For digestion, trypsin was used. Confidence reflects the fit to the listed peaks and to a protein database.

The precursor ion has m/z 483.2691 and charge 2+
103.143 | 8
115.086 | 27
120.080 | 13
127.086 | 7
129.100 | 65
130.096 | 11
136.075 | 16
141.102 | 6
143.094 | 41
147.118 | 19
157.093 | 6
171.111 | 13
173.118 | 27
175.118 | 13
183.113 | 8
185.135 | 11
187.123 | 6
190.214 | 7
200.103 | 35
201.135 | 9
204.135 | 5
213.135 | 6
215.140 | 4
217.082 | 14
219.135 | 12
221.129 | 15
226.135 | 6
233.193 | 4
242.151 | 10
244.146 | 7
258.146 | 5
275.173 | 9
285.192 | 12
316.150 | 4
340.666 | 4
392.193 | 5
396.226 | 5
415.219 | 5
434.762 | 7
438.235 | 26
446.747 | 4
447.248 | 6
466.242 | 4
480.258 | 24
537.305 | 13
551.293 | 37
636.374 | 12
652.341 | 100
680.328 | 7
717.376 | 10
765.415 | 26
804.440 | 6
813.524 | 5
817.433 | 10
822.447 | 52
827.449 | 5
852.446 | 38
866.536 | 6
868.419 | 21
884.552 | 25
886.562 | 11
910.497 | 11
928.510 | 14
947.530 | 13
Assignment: ISEVVYGAK (98%)
Formula: C44H72N10O14
Precursor error: +0.7 ppm
Explained intensity: 16%
Bond coverage: 6 of 8
Neutral mass: 964.524 Da
Peptide ends: one end was not made by the enzyme
Stretches of unproven order: G7-K9
Explained peaks: 275.173 y3; 438.235 y4; 537.305 y5; 636.374 y6; 765.415 y7; 852.446 y8; 258.146 y3-NH3; 183.113 b2-H2O; 136.075 immonium Y